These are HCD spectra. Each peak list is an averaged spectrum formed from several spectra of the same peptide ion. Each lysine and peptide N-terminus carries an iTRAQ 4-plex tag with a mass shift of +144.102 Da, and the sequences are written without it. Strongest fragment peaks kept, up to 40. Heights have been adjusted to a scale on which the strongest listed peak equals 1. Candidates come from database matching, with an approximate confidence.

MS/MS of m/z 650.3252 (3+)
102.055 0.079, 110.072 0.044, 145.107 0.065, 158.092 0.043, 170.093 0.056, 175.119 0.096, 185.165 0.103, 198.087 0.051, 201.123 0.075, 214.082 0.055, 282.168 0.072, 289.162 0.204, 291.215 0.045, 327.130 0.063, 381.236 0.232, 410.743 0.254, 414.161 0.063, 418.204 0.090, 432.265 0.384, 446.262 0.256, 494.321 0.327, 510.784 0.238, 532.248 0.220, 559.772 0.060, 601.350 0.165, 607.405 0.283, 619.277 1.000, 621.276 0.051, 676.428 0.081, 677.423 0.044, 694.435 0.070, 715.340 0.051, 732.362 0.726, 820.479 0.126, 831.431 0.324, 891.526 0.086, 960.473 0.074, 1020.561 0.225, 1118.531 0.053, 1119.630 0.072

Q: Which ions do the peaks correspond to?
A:
  175.119 y1 +R
  289.162 y3 +GG
  418.204 y4 +E
  532.248 y5 +N
  619.277 y6 +S
  732.362 y7 +I
  831.431 y8 +V
  960.473 y9 +E
  282.168 b1 +H
  381.236 b2 +V
  494.321 b3 +I
  607.405 b4 +L
  694.435 b5 +S
  1118.531 b9
  559.772 b9++
  158.092 y1-NH3
  715.340 y7-NH3
  676.428 b5-H2O
  820.479 b7-H3PO4
  410.743 b7-H3PO4++
  446.262 b8-H3PO4++
  1020.561 b9-H3PO4
  510.784 b9-H3PO4++
  1119.630 b10-H3PO4
  201.123 int(LS)
  102.055 imm(E)
  110.072 imm(H)
  145.107 cleaved tag
  677.423 b5-H2O iso1

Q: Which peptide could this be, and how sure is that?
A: HVILSGS[Phospho]AEVISNEGGR
Confidence in the match: near certain